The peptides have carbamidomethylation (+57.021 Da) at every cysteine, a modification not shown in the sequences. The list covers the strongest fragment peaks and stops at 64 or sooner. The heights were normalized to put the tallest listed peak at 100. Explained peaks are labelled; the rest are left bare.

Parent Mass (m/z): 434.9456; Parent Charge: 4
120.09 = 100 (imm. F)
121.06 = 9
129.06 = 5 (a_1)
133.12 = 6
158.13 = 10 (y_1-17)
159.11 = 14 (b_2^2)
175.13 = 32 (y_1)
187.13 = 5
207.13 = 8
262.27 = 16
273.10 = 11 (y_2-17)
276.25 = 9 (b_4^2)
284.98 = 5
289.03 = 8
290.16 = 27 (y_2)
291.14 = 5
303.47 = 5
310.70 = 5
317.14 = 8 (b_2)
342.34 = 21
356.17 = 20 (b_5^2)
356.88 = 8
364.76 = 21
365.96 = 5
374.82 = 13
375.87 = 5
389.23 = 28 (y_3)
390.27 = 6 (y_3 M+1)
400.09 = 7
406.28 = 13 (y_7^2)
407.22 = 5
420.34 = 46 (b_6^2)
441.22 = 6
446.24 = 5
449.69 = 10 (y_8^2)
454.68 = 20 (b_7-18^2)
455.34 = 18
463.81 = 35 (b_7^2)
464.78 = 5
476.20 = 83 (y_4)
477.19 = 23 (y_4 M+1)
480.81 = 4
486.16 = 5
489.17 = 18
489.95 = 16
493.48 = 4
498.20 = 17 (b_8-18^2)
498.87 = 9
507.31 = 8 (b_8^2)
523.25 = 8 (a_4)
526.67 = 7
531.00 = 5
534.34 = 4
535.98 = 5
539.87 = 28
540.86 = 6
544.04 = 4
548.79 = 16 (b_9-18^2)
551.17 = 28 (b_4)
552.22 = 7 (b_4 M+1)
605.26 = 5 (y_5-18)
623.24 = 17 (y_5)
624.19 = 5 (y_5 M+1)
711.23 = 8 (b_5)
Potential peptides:
  RCPHCQSSTFSVDR, near certain, 99%
Intensity explained: 67%
Bonds covered: 11 of 13

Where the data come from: The biological material was derived from Plasmodium berghei anka. Conditions of this sample: strain: ANKA. Low-resolution MS/MS; allow 0.5 m/z on fragment masses.